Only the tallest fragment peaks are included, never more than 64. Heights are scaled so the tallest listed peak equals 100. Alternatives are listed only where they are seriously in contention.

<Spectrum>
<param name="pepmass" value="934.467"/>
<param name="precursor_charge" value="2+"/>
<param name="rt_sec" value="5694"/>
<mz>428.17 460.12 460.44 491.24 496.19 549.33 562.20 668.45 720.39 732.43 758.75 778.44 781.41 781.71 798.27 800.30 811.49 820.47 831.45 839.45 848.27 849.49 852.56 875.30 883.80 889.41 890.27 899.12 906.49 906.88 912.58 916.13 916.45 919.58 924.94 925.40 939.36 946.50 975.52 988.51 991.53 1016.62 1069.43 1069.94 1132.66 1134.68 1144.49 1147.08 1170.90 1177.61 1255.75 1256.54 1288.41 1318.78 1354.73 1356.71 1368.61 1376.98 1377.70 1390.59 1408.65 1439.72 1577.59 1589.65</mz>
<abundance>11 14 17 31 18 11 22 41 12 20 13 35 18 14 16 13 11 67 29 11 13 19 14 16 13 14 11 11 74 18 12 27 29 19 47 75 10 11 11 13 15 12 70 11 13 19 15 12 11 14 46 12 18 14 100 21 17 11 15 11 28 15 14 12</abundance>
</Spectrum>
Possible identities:
1. TLADVISVYGASEAGGTTR	99%
PTMs: none
Molecular formula: C79H130N22O30
Monoisotopic mass: 1866.9323 Da
Explained intensity: 34%
Bond coverage: 9 of 18
Organism: Prymnesium parvum
Precursor neutral mass: 1866.919 Da
Order taken from the database: T1-V5, S7-V8, G15-R19
What each peak is:
491.24 → y5+
562.20 → y6+
778.44 → y8+
849.49 → y9+
906.49 → y10+
1069.43 → y11+
1255.75 → y13+
1368.61 → y14+
1177.61 → b12+
1377.70 → b14+
831.45 → y9-H2O+
889.41 → y10-NH3+
781.41 → b8-H2O+
925.40 → precursor-H2O++

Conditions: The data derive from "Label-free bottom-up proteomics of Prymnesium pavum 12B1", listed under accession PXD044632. The sample derives from Prymnesium parvum. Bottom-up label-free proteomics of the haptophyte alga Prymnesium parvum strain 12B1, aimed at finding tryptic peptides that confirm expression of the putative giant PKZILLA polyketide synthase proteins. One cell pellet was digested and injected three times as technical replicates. Sample conditions: strain: 12B1; material: lyophilized cell pellet; extract: tryptic peptides (urea/SDS lysate). Proteins were subjected to digestion with trypsin. Measured on Orbitrap Fusion (CID). MS2 resolution: low (0.5 m/z tolerance).